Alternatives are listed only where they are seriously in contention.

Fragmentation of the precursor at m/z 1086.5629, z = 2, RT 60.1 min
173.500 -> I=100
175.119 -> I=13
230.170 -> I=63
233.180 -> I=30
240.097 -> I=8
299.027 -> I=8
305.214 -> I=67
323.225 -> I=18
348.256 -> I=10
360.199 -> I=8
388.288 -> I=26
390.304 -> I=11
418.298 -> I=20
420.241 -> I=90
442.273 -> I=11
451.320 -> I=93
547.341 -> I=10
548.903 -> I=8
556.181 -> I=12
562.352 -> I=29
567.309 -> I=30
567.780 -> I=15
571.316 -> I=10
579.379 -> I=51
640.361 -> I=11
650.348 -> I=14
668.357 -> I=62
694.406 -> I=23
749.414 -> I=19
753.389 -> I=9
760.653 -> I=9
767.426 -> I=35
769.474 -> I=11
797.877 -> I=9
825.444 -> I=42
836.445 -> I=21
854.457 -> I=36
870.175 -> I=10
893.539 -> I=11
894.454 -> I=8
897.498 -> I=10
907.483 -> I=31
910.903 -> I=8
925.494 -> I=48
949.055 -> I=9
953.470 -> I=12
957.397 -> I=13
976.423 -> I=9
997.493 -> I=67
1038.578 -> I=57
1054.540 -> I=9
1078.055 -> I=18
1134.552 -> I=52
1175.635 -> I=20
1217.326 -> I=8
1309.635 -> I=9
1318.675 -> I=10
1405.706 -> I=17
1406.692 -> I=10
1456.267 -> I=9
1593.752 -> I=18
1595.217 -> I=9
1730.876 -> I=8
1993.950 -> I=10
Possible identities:
1) [+304.2071]-DFTVSALHGDMDQK[+304.2071], probability 99%
Chemical formula: C82[13C]14H152N20[15N]4O30S
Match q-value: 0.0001
Neutral mass: 2171.111 Da
Order taken from the database: G9-D10
Annotation:
451.320,y(1)
420.241,b(1)
997.493,y(6)
305.214,whole tag
668.357,b(3)
1038.578,b(7)
1134.552,y(7)
579.379,y(2)
925.494,b(6)
825.444,y(4)
854.457,b(5)
767.426,b(4)
907.483,b(6)-H2O
567.309,b(2)
562.352,y(2)-NH3
694.406,y(3)
836.445,b(5)-H2O
1175.635,b(8)
749.414,b(4)-H2O
1078.055,parent-NH3^2
1593.752,b(12)
1405.706,y(10)
567.780,y(7)^2
650.348,b(3)-H2O
640.361,a(3)
897.498,a(6)
1318.675,y(9)

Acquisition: The sample comes from Rattus norvegicus. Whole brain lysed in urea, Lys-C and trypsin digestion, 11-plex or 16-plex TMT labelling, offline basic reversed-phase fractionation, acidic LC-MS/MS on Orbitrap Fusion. The sample: material: whole brain. Digestion: trypsin. Spectra were acquired by HCD fragmentation; the instrument was Orbitrap Fusion.